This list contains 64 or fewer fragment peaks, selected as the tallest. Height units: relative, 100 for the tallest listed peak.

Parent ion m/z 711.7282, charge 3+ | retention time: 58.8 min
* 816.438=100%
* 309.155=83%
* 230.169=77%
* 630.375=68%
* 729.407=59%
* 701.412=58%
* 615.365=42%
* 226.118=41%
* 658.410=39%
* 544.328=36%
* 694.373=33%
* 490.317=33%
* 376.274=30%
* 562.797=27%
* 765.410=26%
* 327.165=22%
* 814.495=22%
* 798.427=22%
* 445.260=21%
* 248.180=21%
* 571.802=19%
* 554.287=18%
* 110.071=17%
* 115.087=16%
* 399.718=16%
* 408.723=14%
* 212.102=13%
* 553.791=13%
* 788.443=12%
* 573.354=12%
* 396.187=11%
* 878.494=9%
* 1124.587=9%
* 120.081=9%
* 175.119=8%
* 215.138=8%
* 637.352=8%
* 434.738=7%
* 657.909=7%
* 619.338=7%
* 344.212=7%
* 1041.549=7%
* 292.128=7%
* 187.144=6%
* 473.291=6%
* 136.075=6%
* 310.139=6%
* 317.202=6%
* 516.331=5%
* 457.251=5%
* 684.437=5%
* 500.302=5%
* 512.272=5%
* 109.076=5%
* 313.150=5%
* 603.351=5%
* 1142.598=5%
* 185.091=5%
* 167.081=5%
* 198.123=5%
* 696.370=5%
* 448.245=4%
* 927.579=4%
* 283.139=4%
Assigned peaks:
- y1 +K(tmt), 376.274
- y2 +N, 490.317
- y3 +M(ox), 637.352
- y4 +G, 694.373
- y5 +A, 765.410
- y6 +L, 878.494
- b1 +(tmt)-N, 344.212
- b2 +T, 445.260
- b3 +V, 544.328
- b4 +A, 615.365
- b5 +N, 729.407
- b6 +S, 816.438
- b8 +PQ, 1041.549
- b9 +T, 1142.598
- y2-17, 473.291
- y3-64, 573.354
- y3-18, 619.338
- y4-64, 630.375
- y6-64, 814.495
- y7-64, 927.579
- b6-18, 798.427
- b9-18, 1124.587
- a3, 516.331
- a5, 701.412
- a6, 788.443
- internal PQT-18, 309.155
- internal SPQ, 313.150
- internal PQT, 327.165
- tag ion, 230.169
Candidate peptides: {"(tmt)-NTVANSPQTLLAGM(ox)NK(tmt)": "99%"}
PTMs: a TMT 6/10/11-plex tag on the N-terminus, oxidation on M14 and a TMT 6/10/11-plex tag on K16; Elemental formula: C85[13C]8H159N23[15N]2O29S; Precursor mass error: -1.8 ppm; Share of listed intensity explained: 68%; Backbone bonds with an ion: 14 of 15; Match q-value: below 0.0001; Taxon: Mus musculus; Neutral mass: 2132.163 Da

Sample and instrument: Species: Mus musculus. Streptavidin pull-down of p110δ-AviTag or control from lysates; in-gel trypsin digestion; TMT10plex labelling; high-pH reversed-phase fractionation; nLC-MS/MS on Q Exactive Plus with HCD. Recorded for this sample: material: CD4+ T cell blasts; extract: streptavidin affinity purification; mixed: p110δ-AviTag vs control pull-down, unstimulated vs TCR-stimulated. Protein cleavage by trypsin. MS instrument: Q Exactive Plus | fragmentation: HCD.